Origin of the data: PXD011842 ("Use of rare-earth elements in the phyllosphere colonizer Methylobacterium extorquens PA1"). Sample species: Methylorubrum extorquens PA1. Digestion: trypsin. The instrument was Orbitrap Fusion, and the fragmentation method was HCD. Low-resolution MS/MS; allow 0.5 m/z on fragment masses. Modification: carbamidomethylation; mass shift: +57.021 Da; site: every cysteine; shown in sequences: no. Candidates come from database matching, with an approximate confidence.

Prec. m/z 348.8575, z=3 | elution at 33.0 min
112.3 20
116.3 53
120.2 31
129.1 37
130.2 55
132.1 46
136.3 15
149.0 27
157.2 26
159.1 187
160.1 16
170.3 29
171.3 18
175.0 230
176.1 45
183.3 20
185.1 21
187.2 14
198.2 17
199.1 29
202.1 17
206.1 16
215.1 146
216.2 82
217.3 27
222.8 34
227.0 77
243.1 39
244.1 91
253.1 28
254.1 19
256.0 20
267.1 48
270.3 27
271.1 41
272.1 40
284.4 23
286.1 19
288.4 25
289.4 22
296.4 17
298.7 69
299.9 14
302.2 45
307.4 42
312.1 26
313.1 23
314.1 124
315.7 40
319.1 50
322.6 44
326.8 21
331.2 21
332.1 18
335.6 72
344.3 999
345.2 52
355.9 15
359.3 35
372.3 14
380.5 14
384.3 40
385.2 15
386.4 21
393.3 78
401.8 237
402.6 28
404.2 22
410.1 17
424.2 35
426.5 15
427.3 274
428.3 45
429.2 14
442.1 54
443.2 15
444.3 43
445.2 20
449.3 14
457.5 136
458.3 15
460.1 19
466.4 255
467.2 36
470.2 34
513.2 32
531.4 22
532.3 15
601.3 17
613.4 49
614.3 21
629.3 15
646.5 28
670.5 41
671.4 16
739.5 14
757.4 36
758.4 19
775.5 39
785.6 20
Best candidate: LEDGWIRR
How sure: 99%
Formula: C46H73N15O13
Intensity explained: 45%
Observed mass: 1043.551 Da
Residues whose order the peaks leave open: G4-W5
Fragment assignments:
175.0: y1
331.2: y2
444.3: y3
344.3: y5(2+)
401.8: y6(2+)
466.4: y7(2+)
243.1: b2
314.1: y2-NH3
457.5: y7-H2O(2+)
215.1: a2
159.1: immonium W